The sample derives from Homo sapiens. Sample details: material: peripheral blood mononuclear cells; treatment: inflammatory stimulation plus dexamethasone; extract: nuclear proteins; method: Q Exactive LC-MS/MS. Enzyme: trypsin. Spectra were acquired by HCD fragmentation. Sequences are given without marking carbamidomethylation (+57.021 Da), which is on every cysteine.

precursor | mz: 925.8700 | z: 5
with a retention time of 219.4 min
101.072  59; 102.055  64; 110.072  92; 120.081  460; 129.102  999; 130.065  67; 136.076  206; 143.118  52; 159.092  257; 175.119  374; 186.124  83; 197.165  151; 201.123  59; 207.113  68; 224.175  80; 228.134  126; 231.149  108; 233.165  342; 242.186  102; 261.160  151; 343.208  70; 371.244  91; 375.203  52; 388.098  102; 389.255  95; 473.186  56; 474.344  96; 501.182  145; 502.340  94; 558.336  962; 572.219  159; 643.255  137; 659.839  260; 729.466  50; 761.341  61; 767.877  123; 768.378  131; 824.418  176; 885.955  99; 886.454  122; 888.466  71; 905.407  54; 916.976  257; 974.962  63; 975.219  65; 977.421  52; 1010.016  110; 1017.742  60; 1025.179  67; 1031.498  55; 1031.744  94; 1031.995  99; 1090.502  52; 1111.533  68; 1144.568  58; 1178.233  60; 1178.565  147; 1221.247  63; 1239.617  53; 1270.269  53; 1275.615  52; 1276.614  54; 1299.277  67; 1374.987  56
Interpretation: KLFIGGLSFETTEESLRNYYEQWGKLTDCVVMRDPASKR at M+1
Confidence in the match: 0.90
Molecular formula: C205H319N55O63S2
Share of listed intensity explained: 62%
Protein match: Heterogeneous nuclear ribonucleoproteins A2/B1 (HNRNPA2B1, P22626)
Organism: Homo sapiens
Interpreted peaks:
101.07 → imm(Q)
102.06 → imm(E)
120.08 → imm(F)
136.08 → imm(Y)
159.09 → imm(W)
175.12 → y1
186.12 → b3-H2O(2+)
201.12 → int(LS)
224.18 → b2-H2O
228.13 → int(IGG)
233.17 → int(LF-CO)
242.19 → b2
261.16 → int(LF)
371.24 → b3-H2O
375.20 → int(FIGG)
389.26 → b3
474.34 → a4
502.34 → b4
558.34 → y5
659.84 → y11(2+)
729.47 → b7
767.88 → y13(2+)
768.38 → b14-NH3(2+)
824.42 → y14(2+)
888.47 → y15(2+)
916.98 → y16(2+)
1010.02 → y17(2+)
1178.23 → y29(3+)
1178.57 → y29(3+) 13C
1221.25 → y30(3+)
1239.62 → b21(2+)
1270.27 → y31(3+)
1299.28 → y32(3+)
1374.99 → y35(3+)